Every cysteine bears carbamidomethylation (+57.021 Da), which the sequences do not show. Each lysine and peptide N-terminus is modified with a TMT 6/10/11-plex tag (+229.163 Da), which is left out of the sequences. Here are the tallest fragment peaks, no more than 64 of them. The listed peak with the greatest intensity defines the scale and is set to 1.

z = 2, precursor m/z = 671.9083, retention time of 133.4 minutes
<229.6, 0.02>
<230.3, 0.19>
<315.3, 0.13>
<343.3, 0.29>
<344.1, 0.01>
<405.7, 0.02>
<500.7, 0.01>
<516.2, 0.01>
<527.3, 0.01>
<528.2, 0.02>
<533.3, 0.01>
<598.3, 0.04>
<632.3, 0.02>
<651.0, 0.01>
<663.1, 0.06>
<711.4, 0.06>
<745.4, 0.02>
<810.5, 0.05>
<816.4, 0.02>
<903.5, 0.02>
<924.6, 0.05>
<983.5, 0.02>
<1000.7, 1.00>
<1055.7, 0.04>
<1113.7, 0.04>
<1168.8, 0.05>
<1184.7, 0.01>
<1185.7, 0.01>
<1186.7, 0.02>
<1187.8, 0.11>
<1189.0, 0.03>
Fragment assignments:
  1000.7 y_9
  343.3 b_1
  315.3 a_1
  663.1 precursor-H2O++
  711.4 b_5
  924.6 b_7
  1168.8 b_9
  810.5 b_6
  1055.7 b_8
  598.3 b_4
  903.5 y_8
  745.4 y_6
  533.3 y_4
  527.3 b_3
Best hit: LPSALVNMLR [confident]
Elemental formula: C57[13C]4H108N15[15N]O15S
Monoisotopic mass: 1341.8005 Da
Matched intensity: 76%
From protein: E3 ubiquitin-protein ligase HERC2 (PAPYR_6903, A0ABQ8UH86)
Protein positions: 3572-3581
Species: Paratrimastix pyriformis
Order taken from the database: none

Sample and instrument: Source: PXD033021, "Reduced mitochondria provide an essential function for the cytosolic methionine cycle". Sample source (organism): Paratrimastix pyriformis. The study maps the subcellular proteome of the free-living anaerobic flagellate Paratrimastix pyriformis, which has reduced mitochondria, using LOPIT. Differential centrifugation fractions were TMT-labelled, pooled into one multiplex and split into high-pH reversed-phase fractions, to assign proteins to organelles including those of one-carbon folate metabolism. Sample conditions: material: cells; tmt channels: differential centrifugation subcellular fractions (LOPIT). Protease used: trypsin. MS/MS on Orbitrap Fusion, fragmentation by CID. Fragment m/z values are accurate only to about 0.5.